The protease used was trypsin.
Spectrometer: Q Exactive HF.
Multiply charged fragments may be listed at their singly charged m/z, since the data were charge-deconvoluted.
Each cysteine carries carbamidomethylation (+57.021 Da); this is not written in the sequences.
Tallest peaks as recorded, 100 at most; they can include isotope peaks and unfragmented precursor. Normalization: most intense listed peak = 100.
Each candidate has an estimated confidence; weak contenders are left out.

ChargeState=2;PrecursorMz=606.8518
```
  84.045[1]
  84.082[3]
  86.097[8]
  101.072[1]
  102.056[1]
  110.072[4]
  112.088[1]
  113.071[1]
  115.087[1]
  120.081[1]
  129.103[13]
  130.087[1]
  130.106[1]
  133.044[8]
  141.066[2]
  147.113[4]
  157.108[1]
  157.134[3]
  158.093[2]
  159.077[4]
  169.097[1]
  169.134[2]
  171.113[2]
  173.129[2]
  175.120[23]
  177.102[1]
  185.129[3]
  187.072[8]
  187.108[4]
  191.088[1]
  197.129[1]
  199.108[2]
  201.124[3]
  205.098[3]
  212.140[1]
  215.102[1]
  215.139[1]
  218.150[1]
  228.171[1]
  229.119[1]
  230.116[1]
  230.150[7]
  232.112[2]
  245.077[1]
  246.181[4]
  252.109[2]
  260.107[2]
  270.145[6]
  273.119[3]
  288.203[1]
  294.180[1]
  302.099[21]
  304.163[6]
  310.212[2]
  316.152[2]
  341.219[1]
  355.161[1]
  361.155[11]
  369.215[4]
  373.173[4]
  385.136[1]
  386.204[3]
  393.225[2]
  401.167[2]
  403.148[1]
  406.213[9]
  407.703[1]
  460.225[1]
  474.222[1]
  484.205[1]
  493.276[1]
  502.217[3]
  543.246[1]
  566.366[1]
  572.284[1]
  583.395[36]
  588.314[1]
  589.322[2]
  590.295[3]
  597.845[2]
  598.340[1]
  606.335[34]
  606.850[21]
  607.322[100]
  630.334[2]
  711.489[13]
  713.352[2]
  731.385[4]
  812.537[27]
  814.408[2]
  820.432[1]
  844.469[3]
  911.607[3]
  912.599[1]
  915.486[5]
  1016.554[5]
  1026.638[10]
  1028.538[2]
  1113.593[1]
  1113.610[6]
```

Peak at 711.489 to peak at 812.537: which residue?
The distance between the peaks is 101.048, which fits the residue mass of threonine (T), 101.048.

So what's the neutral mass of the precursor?
1211.689 Da, which is the difference m/z − 1.00728 multiplied by 2.

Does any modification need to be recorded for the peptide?
No, there is none to report.

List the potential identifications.
GEDVTKPLVVR
Posterior probability: 99%
Other candidates: none

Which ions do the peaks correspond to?
m/z 84.05: imm E-H2O
m/z 84.08: imm K-NH3
m/z 86.10: imm L/I
m/z 102.06: imm E
m/z 112.09: imm R-NH3
m/z 157.11: y(1)-H2O
m/z 158.09: y(1)-NH3
m/z 159.08: a(2)
m/z 173.13: int(VT-CO)
m/z 175.12: y(1)
m/z 187.07: b(2)
m/z 187.11: int(DV-CO)
m/z 201.12: int(VT)
m/z 212.14: int(TK-H2O)
m/z 215.10: int(DV)
m/z 230.15: int(TK)
m/z 245.08: int(ED)
m/z 302.10: b(3)
m/z 310.21: int(PLV)
m/z 316.15: int(DVT)
m/z 373.17: a(4)
m/z 401.17: b(4)
m/z 474.22: a(5)
m/z 484.21: b(5)-H2O
m/z 502.22: b(5)
m/z 566.37: y(5)-NH3
m/z 583.40: y(5)
m/z 597.85: parent-H2O^2
m/z 606.85: parent^2
m/z 711.49: y(6)
m/z 812.54: y(7)
m/z 911.61: y(8)
m/z 1026.64: y(9)